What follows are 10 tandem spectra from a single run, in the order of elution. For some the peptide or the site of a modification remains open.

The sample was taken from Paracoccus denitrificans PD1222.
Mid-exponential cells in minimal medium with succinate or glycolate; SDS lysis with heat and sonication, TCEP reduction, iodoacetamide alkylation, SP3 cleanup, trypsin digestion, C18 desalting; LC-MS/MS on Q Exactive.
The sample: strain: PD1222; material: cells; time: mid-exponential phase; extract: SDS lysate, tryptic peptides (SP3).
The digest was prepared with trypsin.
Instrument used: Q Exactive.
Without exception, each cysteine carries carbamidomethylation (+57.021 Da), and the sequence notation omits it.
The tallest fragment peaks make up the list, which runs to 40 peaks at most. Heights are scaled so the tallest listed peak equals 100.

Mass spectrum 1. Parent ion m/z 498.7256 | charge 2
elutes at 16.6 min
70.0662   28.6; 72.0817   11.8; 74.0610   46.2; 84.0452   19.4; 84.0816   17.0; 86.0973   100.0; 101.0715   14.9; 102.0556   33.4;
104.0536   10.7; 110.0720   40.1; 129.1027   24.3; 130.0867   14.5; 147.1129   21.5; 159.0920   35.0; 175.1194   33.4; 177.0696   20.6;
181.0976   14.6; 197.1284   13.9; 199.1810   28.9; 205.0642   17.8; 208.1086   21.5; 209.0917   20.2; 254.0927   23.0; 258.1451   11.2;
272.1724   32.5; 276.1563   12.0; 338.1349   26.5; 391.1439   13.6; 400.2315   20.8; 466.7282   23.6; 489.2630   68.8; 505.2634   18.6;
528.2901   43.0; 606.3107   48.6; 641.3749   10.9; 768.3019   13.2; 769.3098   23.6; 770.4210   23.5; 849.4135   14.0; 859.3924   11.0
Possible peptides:
1. M[Oxidation]GWTTQEK - very high
Protein's organism: Paracoccus denitrificans
Peaks accounted for: [(606.3107, "y5"), (74.0610, "immonium T"), (159.0920, "immonium W"), (102.0556, "immonium E"), (129.1027, "y1-H2O"), (466.7282, "p-CH4SO++"), (147.1129, "y1"), (177.0696, "a2"), (84.0452, "immonium E-H2O"), (505.2634, "y4"), (205.0642, "b2"), (84.0816, "immonium K-NH3"), (101.0715, "immonium Q"), (130.0867, "y1-NH3"), (849.4135, "y7"), (391.1439, "b3"), (276.1563, "y2"), (258.1451, "y2-H2O"), (104.0536, "immonium M")]

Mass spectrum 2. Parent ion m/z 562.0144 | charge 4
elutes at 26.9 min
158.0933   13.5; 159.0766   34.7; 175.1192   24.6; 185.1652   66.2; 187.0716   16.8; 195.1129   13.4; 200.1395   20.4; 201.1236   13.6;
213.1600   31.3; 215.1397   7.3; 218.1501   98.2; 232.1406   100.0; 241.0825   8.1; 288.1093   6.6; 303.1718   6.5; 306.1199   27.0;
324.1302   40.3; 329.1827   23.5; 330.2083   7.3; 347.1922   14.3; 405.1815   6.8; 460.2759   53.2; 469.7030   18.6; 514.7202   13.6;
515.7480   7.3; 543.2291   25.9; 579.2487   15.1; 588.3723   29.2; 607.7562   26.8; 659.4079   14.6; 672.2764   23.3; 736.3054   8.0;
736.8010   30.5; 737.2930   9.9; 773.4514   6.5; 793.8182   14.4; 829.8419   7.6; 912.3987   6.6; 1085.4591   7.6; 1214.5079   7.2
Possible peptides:
1. GEHVDRDEFEEENAKIEAK - very high
Protein's organism: Paracoccus denitrificans
Peaks accounted for: [(218.1501, "y2"), (460.2759, "y4"), (324.1302, "b3"), (159.0766, "a2"), (736.8010, "b12++"), (588.3723, "y5"), (306.1199, "b3-H2O"), (607.7562, "b10++"), (329.1827, "y3-H2O"), (672.2764, "b11++"), (200.1395, "y2-H2O"), (469.7030, "b8++"), (187.0716, "b2"), (659.4079, "y6"), (793.8182, "b13++"), (347.1922, "y3"), (201.1236, "y2-NH3"), (1085.4591, "b9"), (330.2083, "y6++"), (1214.5079, "b10"), (405.1815, "b7++"), (773.4514, "y7")]

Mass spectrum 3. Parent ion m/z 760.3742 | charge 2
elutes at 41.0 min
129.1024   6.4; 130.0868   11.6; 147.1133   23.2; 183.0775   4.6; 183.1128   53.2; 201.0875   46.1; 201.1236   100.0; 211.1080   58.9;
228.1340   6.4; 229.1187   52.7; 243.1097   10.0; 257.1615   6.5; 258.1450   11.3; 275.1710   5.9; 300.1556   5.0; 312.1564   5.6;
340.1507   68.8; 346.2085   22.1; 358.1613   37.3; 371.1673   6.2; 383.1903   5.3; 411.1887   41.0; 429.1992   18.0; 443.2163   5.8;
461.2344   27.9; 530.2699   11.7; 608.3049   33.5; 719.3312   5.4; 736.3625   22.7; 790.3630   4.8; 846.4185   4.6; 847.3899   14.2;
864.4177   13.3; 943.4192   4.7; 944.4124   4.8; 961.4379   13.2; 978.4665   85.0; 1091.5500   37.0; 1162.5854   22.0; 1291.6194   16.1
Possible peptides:
1. EVEALNQQFDAQK - very high
Protein's organism: Paracoccus denitrificans
Peaks accounted for: [(201.1236, "a2"), (978.4665, "y8"), (340.1507, "b3-H2O"), (211.1080, "b2-H2O"), (229.1187, "b2"), (201.0875, "int EA"), (411.1887, "b4-H2O"), (358.1613, "b3"), (1091.5500, "y9"), (608.3049, "y5"), (461.2344, "y4"), (147.1133, "y1"), (736.3625, "y6"), (346.2085, "y3"), (1162.5854, "y10"), (429.1992, "b4"), (1291.6194, "y11"), (847.3899, "y7-NH3"), (864.4177, "y7"), (961.4379, "y8-NH3"), (130.0868, "y1-NH3"), (258.1450, "y2-NH3"), (243.1097, "int NQ"), (257.1615, "y2-H2O"), (228.1340, "int LN"), (129.1024, "y1-H2O"), (371.1673, "int NQQ"), (275.1710, "y2"), (719.3312, "y6-NH3"), (300.1556, "int VEA"), (846.4185, "y7-H2O"), (183.0775, "int EA-H2O")]

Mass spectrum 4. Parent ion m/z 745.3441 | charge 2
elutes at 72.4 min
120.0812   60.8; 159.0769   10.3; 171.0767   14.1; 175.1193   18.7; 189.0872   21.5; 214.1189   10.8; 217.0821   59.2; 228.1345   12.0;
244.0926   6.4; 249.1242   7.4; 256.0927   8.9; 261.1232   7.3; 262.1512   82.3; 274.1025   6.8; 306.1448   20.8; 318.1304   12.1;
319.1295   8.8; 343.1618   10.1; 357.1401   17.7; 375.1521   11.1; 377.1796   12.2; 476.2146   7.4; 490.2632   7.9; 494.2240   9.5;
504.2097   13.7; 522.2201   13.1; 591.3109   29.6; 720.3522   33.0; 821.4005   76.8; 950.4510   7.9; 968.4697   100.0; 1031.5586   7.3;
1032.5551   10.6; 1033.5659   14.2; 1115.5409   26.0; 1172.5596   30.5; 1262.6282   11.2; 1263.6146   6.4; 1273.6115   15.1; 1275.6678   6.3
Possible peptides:
1. TDTGFFTETLDSR - very high
Protein's organism: Paracoccus denitrificans
Peaks accounted for: [(968.4697, "y8"), (262.1512, "y2"), (821.4005, "y7"), (120.0812, "immonium F"), (217.0821, "b2"), (720.3522, "y6"), (1172.5596, "y10"), (591.3109, "y5"), (1115.5409, "y9"), (189.0872, "a2"), (306.1448, "int TGF"), (175.1193, "y1"), (357.1401, "b4-H2O"), (1273.6115, "y11"), (504.2097, "b5-H2O"), (522.2201, "b5"), (377.1796, "y3"), (318.1304, "b3"), (375.1521, "b4"), (159.0769, "int TG"), (494.2240, "a5"), (256.0927, "int DTG-H2O"), (950.4510, "y8-H2O"), (490.2632, "y4"), (249.1242, "int FT"), (274.1025, "int DTG")]

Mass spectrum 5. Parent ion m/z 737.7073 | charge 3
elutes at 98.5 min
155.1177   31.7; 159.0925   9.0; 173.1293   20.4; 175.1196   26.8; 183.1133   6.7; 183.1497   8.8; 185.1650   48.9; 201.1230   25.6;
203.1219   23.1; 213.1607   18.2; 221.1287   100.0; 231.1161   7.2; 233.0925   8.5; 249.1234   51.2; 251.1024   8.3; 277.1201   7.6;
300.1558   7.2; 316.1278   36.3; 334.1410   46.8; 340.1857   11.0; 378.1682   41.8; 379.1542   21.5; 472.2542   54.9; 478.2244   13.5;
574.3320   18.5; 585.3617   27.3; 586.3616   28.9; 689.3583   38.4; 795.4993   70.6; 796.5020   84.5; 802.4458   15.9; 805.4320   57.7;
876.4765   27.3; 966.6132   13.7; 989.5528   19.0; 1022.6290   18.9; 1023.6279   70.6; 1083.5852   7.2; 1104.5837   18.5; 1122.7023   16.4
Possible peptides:
1. QSEFTKPIWEYLDGAIGTR - low
Peaks accounted for: [(689.3583, "y7"), (175.1196, "y1"), (574.3320, "y6"), (802.4458, "y8"), (159.0925, "immonium W")]

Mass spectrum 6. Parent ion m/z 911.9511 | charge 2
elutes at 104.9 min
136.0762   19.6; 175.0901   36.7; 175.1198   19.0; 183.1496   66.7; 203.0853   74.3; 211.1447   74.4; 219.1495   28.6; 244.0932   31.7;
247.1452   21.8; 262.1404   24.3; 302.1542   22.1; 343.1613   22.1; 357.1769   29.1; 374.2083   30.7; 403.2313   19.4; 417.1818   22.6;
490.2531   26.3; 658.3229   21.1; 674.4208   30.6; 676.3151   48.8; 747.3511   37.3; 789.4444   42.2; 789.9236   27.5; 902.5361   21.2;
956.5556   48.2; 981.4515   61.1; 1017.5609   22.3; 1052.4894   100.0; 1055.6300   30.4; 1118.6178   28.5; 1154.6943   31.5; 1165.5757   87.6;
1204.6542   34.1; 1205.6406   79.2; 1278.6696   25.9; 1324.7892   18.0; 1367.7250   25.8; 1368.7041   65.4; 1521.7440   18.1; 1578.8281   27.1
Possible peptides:
1. MAVDQLLAAYAGEDIDK - very high
Protein's organism: Paracoccus denitrificans
Peaks accounted for: [(1052.4894, "y10"), (1165.5757, "y11"), (203.0853, "b2"), (981.4515, "y9"), (676.3151, "y6"), (747.3511, "y7"), (175.0901, "a2"), (244.0932, "int DQ"), (357.1769, "int DQL"), (490.2531, "y4"), (1278.6696, "y12"), (262.1404, "y2"), (417.1818, "b4"), (302.1542, "b3"), (343.1613, "int VDQ"), (658.3229, "b6"), (136.0762, "immonium Y"), (1521.7440, "y14")]

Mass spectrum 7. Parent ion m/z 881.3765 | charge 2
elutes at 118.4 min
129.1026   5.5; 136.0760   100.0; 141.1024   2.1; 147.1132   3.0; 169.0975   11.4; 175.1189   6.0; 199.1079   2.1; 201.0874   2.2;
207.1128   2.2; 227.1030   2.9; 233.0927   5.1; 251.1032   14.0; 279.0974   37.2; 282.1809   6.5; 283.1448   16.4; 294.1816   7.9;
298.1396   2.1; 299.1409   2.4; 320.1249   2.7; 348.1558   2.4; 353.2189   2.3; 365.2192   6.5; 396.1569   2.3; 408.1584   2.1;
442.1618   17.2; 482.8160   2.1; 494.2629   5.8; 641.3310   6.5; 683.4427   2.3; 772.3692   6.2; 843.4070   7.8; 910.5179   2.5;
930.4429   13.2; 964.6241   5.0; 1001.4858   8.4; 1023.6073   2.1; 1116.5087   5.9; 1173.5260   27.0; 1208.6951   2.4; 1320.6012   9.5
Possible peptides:
1. YDYFGDASAMFEAFK - very high
Protein's organism: Paracoccus denitrificans
Peaks accounted for: [(136.0760, "immonium Y"), (279.0974, "b2"), (1173.5260, "y11"), (442.1618, "b3"), (251.1032, "a2"), (930.4429, "y8"), (1320.6012, "y12"), (1001.4858, "y9"), (294.1816, "y2"), (843.4070, "y7"), (641.3310, "y5"), (365.2192, "y3"), (772.3692, "y6"), (1116.5087, "y10"), (494.2629, "y4"), (129.1026, "y1-H2O"), (147.1132, "y1"), (320.1249, "int FGD"), (348.1558, "int FEA"), (201.0874, "int EA"), (408.1584, "int MFE")]

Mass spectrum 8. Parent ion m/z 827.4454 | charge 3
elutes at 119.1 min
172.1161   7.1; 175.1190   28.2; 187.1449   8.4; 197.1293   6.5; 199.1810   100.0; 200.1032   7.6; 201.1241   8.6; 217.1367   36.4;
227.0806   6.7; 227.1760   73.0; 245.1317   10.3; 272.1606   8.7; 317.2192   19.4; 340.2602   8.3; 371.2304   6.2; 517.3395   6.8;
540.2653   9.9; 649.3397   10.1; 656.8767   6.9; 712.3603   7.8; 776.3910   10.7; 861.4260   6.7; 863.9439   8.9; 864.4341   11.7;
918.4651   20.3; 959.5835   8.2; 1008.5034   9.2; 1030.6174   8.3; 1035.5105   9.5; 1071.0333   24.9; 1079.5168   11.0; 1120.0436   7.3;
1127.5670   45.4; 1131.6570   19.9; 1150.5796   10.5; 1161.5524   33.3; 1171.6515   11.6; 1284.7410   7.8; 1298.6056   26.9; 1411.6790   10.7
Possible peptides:
1. AIHQQAPDFAAQATASEILVTGIK - high
Protein's organism: Paracoccus denitrificans
Peaks accounted for: [(1131.6570, "y11"), (317.2192, "y3"), (1079.5168, "b10"), (1150.5796, "b11"), (649.3397, "b6"), (540.2653, "b10++"), (1008.5034, "b9"), (201.1241, "y4-NH3++"), (1030.6174, "y10"), (959.5835, "y9"), (656.8767, "y13-H2O++"), (517.3395, "y5"), (861.4260, "b8")]
Probable second peptide in the scan: IILANEVTTLLHGADAAASAEATAR (3+), giving y1 175.1190, b2 227.1760, b3 340.2602, y8 776.3910, y10 918.4651, y13 1161.5524, y14 1298.6056

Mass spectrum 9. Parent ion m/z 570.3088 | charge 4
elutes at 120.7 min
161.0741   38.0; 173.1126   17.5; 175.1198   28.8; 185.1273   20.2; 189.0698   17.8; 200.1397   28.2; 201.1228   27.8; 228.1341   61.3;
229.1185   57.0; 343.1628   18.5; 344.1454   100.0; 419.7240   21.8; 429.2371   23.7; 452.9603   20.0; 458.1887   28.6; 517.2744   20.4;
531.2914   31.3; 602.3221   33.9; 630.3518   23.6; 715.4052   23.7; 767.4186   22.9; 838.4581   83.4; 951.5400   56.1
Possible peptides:
1. GMQISHFSVLNLLAHLNVER - high
Protein's organism: Paracoccus denitrificans
Peaks accounted for: [(838.4581, "y7"), (951.5400, "y8"), (161.0741, "a2"), (175.1198, "y1"), (767.4186, "y6"), (517.2744, "y4"), (343.1628, "int NVE"), (189.0698, "b2")]

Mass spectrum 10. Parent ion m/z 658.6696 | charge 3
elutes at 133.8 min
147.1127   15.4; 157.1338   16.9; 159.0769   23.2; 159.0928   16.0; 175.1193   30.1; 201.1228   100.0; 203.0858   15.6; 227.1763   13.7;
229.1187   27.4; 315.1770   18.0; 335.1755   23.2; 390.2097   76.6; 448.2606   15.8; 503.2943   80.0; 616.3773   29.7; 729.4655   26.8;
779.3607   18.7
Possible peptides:
1. DLSANDVEAAMQIILGSAR - high
Protein's organism: Paracoccus denitrificans
Peaks accounted for: [(201.1228, "a2"), (503.2943, "y5"), (390.2097, "y4"), (175.1193, "y1"), (616.3773, "y6"), (229.1187, "b2"), (729.4655, "y7"), (159.0769, "int SA"), (315.1770, "y3-H2O"), (203.0858, "int AM"), (227.1763, "int II")]